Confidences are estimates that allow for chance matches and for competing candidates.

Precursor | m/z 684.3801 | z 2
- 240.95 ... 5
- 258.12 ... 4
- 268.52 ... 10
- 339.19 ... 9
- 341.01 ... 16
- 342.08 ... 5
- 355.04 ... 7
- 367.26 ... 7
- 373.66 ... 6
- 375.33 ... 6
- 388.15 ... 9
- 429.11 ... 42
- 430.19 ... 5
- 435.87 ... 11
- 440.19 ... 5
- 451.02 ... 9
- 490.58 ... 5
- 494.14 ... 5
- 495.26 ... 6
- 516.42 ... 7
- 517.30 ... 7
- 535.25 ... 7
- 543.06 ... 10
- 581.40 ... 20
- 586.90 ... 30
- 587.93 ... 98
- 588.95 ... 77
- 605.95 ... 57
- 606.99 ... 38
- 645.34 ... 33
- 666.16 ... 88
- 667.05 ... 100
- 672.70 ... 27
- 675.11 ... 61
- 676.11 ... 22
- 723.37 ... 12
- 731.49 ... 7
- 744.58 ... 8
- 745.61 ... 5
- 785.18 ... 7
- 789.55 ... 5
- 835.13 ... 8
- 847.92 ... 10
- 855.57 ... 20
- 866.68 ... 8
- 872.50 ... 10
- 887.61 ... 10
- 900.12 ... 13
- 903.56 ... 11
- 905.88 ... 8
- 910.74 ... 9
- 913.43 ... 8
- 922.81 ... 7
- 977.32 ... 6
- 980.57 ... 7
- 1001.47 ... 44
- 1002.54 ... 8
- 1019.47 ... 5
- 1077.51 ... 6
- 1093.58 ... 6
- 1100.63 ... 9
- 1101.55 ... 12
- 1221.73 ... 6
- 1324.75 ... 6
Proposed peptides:
  (+26.02)-QLVEQVEQIQK [0.80]
Annotated peaks: y2-NH3 (258.12), a3 (339.19), b3 (367.26), y3 (388.15), y4 (516.42), y5 (645.34), parent-H2O++ (675.11), b6 (723.37), y7 (872.50), b8 (980.57), y8 (1001.47), y8 isotope (1002.54), b9 (1093.58), y9 (1100.63), b10 (1221.73)

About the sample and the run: Species of origin: Homo sapiens. Sample conditions: strain: MCF-7; material: cells; extract: immunoprecipitate, in-gel trypsin digest. The digestion used trypsin. Expect fragment mass errors of up to 0.5 m/z.